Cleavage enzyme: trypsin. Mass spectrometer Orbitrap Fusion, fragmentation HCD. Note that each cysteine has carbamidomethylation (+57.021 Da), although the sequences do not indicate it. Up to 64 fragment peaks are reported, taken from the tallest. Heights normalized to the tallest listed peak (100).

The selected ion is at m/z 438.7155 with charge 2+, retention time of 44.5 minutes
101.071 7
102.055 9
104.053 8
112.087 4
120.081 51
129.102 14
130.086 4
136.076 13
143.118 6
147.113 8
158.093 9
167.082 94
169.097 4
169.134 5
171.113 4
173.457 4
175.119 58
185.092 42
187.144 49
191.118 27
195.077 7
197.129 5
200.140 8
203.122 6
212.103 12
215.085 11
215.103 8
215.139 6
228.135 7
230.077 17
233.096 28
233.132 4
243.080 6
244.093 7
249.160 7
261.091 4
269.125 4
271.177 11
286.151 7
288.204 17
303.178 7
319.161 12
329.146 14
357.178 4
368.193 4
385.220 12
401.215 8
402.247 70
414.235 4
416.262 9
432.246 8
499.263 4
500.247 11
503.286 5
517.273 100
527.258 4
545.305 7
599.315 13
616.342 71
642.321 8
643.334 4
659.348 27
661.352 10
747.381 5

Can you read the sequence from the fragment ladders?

Taking the precursor at m/z 438.7155 with its charge of 2+, we get a neutral mass of 875.416 Da.

y ladder from the C-terminus, baseline water + proton = 19.018:
y1 175.119: +156.101 = R
y2 288.204: +113.085 = L/I
y3 402.247: +114.043 = N
y4 517.273: +115.026 = D
y5 616.342: +99.069 = V
y6 747.381: +131.039 = M
Intact peptide (MH+) less the final y ion: 129.04 = E

The match is EMVDNIR (calculated mass 875.417 Da). The masses do not tell L from I, so that choice is not read from the ladders.

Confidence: 0.99
Peak assignments: {"102.06": "a1", "104.05": "Imm-M", "112.09": "Imm-R-NH3", "158.09": "y1-NH3", "175.12": "y1", "200.14": "NI-CO internal", "215.10": "VD internal", "228.14": "NI internal", "230.08": "DN internal", "233.10": "a2", "243.08": "b2-H2O", "261.09": "b2", "271.18": "y2-NH3", "288.20": "y2", "329.15": "VDN internal", "385.22": "y3-NH3", "402.25": "y3", "499.26": "y4-H2O", "500.25": "y4-NH3", "517.27": "y4", "599.32": "y5-NH3", "616.34": "y5", "747.38": "y6"}